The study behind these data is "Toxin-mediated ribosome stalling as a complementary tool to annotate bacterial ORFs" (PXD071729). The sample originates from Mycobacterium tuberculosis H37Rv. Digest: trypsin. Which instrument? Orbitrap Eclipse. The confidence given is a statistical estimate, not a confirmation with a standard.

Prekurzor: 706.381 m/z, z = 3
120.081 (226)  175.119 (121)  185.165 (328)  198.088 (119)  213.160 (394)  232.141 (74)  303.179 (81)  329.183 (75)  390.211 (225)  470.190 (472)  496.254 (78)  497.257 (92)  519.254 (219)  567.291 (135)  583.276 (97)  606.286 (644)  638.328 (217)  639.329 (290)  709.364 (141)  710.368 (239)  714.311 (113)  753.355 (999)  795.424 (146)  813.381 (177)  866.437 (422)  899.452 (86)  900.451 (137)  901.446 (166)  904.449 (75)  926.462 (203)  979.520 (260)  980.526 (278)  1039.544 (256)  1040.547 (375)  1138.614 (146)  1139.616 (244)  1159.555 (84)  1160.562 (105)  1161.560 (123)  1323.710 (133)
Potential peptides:
1. IVLPEGADPFVLLFSESAGR 0.99
Chemical formula: C98H153N23O29; Cleavages seen: 12 of 19; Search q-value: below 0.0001; Protein match: Phosphoribosylformylglycinamidine synthase subunit PurL (purL, P9WHL7); Measured neutral mass: 2116.121 Da; Residues the ladder does not order: I1-V2, L3-D8, P9-F10
Fragment assignments:
120.081 (226)[imm. F]  175.119 (121)[y1]  185.165 (328)[a2]  198.088 (119)[?]  213.160 (394)[b2]  232.141 (74)[y2]  303.179 (81)[y3]  329.183 (75)[?]  390.211 (225)[y4]  470.190 (472)[internal PEGAD]  496.254 (78)[?]  497.257 (92)[?]  519.254 (219)[y5]  567.291 (135)[?]  583.276 (97)[?]  606.286 (644)[y6]  638.328 (217)[?]  639.329 (290)[?]  709.364 (141)[?]  710.368 (239)[y13-H2O^2+]  714.311 (113)[?]  753.355 (999)[y7]  795.424 (146)[b8]  813.381 (177)[?]  866.437 (422)[y8]  899.452 (86)[?]  900.451 (137)[?]  901.446 (166)[?]  904.449 (75)[?]  926.462 (203)[?]  979.520 (260)[y9]  980.526 (278)[y9 isotope]  1039.544 (256)[b10]  1040.547 (375)[?]  1138.614 (146)[b11]  1139.616 (244)[?]  1159.555 (84)[?]  1160.562 (105)[?]  1161.560 (123)[?]  1323.710 (133)[?]